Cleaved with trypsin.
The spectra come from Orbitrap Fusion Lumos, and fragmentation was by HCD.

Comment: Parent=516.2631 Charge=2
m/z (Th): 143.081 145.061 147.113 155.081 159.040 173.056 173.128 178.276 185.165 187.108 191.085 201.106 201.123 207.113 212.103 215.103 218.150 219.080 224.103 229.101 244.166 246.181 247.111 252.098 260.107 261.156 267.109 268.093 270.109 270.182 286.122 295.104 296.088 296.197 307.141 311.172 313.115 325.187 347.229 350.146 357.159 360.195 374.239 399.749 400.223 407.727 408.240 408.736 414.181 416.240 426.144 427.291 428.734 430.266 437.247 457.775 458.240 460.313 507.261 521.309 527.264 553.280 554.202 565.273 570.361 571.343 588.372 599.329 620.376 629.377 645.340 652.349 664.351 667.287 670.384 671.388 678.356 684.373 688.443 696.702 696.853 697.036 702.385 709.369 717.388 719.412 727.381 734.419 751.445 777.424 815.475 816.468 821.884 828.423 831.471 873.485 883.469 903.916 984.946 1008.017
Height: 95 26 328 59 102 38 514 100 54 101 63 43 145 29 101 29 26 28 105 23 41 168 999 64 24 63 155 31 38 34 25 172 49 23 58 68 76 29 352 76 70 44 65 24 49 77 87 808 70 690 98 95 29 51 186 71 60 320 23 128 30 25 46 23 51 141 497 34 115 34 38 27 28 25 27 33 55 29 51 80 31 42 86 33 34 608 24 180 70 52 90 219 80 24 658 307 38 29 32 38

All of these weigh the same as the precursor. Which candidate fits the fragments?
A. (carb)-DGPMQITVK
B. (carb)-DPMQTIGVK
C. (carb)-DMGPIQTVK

Best fit: A
b and y ions matched in the spectrum: 12 for A, 5 for B and 7 for C.

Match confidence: 85%
Peak assignments: 147.113 y1; 155.081 int. GP; 159.040 b1; 173.128 int. TV-CO; 201.106 int. PM-CO; 201.123 int. TV; 229.101 int. PM; 246.181 y2; 260.107 int. MQ; 286.122 int. GPM; 295.104 b3-H2O; 313.115 b3; 347.229 y3; 357.159 int. PMQ; 400.223 y7-NH3²⁺; 408.736 y7²⁺; 414.181 int. GPMQ; 426.144 b4-H2O; 428.734 y8-NH3²⁺; 437.247 y8²⁺; 460.313 y4; 507.261 precursor-H2O²⁺; 554.202 b5-H2O; 570.361 y5-H2O; 571.343 y5-NH3; 588.372 y5; 667.287 b6-H2O; 702.385 y6-NH3; 719.412 y6; 816.468 y7; 873.485 y8